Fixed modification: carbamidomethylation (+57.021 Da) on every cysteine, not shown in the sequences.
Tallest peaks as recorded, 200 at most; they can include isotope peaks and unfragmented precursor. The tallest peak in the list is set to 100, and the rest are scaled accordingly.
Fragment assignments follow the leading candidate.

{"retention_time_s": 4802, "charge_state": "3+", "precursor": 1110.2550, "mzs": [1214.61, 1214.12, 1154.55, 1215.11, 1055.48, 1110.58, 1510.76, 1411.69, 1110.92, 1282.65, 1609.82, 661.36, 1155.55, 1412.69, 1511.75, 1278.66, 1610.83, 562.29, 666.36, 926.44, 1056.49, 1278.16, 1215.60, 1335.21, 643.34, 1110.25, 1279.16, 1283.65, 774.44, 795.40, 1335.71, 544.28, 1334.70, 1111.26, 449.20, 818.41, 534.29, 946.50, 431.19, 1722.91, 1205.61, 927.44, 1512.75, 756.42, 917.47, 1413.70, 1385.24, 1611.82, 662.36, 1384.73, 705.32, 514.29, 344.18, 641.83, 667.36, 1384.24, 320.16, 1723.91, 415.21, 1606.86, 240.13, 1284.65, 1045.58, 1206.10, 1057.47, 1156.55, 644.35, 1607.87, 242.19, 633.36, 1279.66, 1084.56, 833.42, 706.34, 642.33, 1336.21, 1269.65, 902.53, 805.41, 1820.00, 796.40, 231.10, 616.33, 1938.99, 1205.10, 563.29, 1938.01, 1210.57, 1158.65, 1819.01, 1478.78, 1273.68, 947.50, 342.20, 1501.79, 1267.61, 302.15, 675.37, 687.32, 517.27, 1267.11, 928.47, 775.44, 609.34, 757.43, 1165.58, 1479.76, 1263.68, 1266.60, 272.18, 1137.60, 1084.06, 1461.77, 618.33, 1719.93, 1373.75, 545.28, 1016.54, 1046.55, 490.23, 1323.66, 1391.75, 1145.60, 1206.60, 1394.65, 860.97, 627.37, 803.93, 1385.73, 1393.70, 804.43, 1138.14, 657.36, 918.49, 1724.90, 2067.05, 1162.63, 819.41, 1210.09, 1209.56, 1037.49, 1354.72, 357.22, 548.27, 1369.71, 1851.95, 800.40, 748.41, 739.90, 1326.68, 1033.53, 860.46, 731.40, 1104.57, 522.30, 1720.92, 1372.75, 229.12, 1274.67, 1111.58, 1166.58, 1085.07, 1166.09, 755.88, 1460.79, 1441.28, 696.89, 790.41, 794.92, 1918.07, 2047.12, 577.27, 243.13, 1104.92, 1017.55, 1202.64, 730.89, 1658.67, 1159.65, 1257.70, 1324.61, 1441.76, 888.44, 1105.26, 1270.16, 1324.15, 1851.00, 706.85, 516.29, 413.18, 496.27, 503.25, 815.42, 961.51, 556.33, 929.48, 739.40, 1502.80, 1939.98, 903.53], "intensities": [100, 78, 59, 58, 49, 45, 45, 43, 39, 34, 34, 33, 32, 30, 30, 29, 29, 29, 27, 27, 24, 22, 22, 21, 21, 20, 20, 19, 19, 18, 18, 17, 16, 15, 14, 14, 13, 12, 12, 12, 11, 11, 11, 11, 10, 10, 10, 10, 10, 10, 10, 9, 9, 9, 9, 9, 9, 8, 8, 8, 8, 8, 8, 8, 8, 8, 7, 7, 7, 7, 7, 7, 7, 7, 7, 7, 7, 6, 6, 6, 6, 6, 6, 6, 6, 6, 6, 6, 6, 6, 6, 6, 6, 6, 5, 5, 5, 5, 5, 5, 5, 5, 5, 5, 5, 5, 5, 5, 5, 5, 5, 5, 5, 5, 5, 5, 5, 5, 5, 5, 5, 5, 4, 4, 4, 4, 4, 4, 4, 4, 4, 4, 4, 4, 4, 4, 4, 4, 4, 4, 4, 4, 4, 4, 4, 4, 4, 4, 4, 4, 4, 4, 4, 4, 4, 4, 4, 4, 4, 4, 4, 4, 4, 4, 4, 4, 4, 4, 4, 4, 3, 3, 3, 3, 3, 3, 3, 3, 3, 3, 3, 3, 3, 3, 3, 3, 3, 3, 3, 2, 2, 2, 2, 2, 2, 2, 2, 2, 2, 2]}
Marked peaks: 522.30 -> y4+, 609.34 -> y5+, 666.36 -> y6+, 795.40 -> y7+, 926.44 -> y8+, 1055.48 -> y9+, 1154.55 -> y10+, 1282.65 -> y11+, 641.83 -> y11++, 1411.69 -> y12+, 706.34 -> y12++, 1510.76 -> y13+, 755.88 -> y13++, 1609.82 -> y14+, 805.41 -> y14++, 1722.91 -> y15+, 1938.01 -> y17+, 1033.53 -> y19++, 1084.06 -> y20++, 1165.58 -> y21++, 1214.12 -> y22++, 1278.16 -> y23++, 1334.70 -> y24++, 1384.24 -> y25++, 320.16 -> b3+, 449.20 -> b4+, 562.29 -> b5+, 661.36 -> b6+, 774.44 -> b7+, 902.53 -> b8+, 1391.75 -> b13+, 1478.78 -> b14+, 739.90 -> b14++, 1606.86 -> b15+, 803.93 -> b15++, 1719.93 -> b16+, 860.46 -> b16++, 1819.01 -> b17+, 1918.07 -> b18+, 2047.12 -> b19+, 1037.49 -> y9-H2O+, 1393.70 -> y12-H2O+, 1394.65 -> y12-NH3+, 917.47 -> y16-NH3++, 1205.10 -> y22-H2O++, 1205.61 -> y22-NH3++, 1269.65 -> y23-NH3++, 302.15 -> b3-H2O+, 431.19 -> b4-H2O+, 544.28 -> b5-H2O+, 643.34 -> b6-H2O+, 756.42 -> b7-H2O+, 1373.75 -> b13-H2O+, 1460.79 -> b14-H2O+, 1461.77 -> b14-NH3+, 730.89 -> b14-H2O++, 731.40 -> b14-NH3++, 794.92 -> b15-H2O++, 534.29 -> a5+, 633.36 -> a6+, 1104.57 -> precursor-NH3+++, 1110.25 -> precursor+++, 229.12 -> internal-VE, 231.10 -> internal-TE, 242.19 -> internal-LK, 243.13 -> internal-EL, 342.20 -> internal-ELV, 344.18 -> internal-TEL, 357.22 -> internal-VEK, 490.23 -> internal-PYTGA, 545.28 -> b5-H2O+ iso1, 563.29 -> b5+ iso1, 642.33 -> y11++ iso1, 644.35 -> b6-H2O+ iso1, 662.36 -> b6+ iso1, 667.36 -> y6+ iso1, 706.85 -> y12++ iso1, 757.43 -> b7-H2O+ iso1, 775.44 -> b7+ iso1, 796.40 -> y7+ iso1, 804.43 -> b15++ iso1, 860.97 -> b16++ iso1, 903.53 -> b8+ iso1, 927.44 -> y8+ iso1, 1056.49 -> y9+ iso1, 1084.56 -> y20++ iso1, 1085.07 -> y20++ iso2, 1110.58 -> precursor+++ iso1, 1110.92 -> precursor+++ iso2, 1111.26 -> precursor+++ iso3, 1155.55 -> y10+ iso1, 1156.55 -> y10+ iso2, 1166.09 -> y21++ iso1, 1206.10 -> y22-NH3++ iso1, 1206.60 -> y22-NH3++ iso2, 1214.61 -> y22++ iso1, 1215.11 -> y22++ iso2, 1215.60 -> y22++ iso3, 1270.16 -> y23-NH3++ iso1, 1278.66 -> y23++ iso1, 1279.16 -> y23++ iso2, 1279.66 -> y23++ iso3, 1283.65 -> y11+ iso1, 1284.65 -> y11+ iso2, 1335.21 -> y24++ iso1, 1335.71 -> y24++ iso2, 1336.21 -> y24++ iso3, 1412.69 -> y12+ iso1, 1413.70 -> y12+ iso2, 1511.75 -> y13+ iso1, 1512.75 -> y13+ iso2, 1607.87 -> b15+ iso1, 1610.83 -> y14+ iso1, 1720.92 -> b16+ iso1, 1723.91 -> y15+ iso1, 1724.90 -> y15+ iso2
Suggested sequence: FATELVLKPYTGASQIVVEKVEMEGSSFIR
Certainty: 99%
Next best: nothing close
Formula: C151H242N36O46S
Monoisotopic mass: 3327.7425 Da
Mass error: +0.2 ppm
Share of listed intensity explained: 80%
Bond coverage: 23 of 29
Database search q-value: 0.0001
Protein match: Uncharacterized protein (DPMN_187041, A0A9D4I8P9)
Residues: 433-462
Neutral mass: 3327.743 Da
Order taken from the database: F1-T3, G12-A13, S27-R30

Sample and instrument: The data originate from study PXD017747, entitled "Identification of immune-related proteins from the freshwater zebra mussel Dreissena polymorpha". organism=Dreissena polymorpha. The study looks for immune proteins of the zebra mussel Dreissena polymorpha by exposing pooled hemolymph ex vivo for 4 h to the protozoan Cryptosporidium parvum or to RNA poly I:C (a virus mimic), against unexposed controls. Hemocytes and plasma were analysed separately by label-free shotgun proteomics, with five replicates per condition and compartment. The protease here was trypsin. The experiment used Q Exactive HF as its mass spectrometer.